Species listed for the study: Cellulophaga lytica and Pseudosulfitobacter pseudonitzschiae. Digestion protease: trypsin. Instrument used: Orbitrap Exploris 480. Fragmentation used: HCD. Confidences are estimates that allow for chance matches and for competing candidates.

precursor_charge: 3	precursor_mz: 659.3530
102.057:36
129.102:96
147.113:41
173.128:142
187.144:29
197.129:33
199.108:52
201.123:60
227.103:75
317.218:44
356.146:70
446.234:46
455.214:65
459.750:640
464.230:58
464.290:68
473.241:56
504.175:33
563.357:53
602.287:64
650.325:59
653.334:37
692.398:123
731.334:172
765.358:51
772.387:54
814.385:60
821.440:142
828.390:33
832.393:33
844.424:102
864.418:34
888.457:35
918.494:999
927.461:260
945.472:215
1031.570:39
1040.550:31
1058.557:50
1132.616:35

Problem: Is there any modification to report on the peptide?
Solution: None.

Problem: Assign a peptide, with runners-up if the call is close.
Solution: VKQDMEITIPEEVFGIK
Estimated confidence: 0.99
Runners-up: -

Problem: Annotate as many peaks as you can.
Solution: 918.494 is y8 | 459.750 is y8++ | 927.461 is b8-H2O | 945.472 is b8 | 731.334 is b6 | 821.440 is y7 | 692.398 is y6 | 844.424 is b7 | 129.102 is y1-H2O | 227.103 is int. PE | 356.146 is int. PEE | 464.290 is y4 | 455.214 is int. PEEV | 464.230 is b8-H2O++ | 473.241 is b8++ | 563.357 is y5 | 199.108 is int. PE-CO | 1058.557 is b9 | 317.218 is y3 | 147.113 is y1 | 1031.570 is y9 | 1132.616 is y10 | 504.175 is int. QDME | 1040.550 is b9-H2O

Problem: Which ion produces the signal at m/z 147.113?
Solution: The peak at m/z 147.113 belongs to y1, i.e. the last residue (K), charge 1+.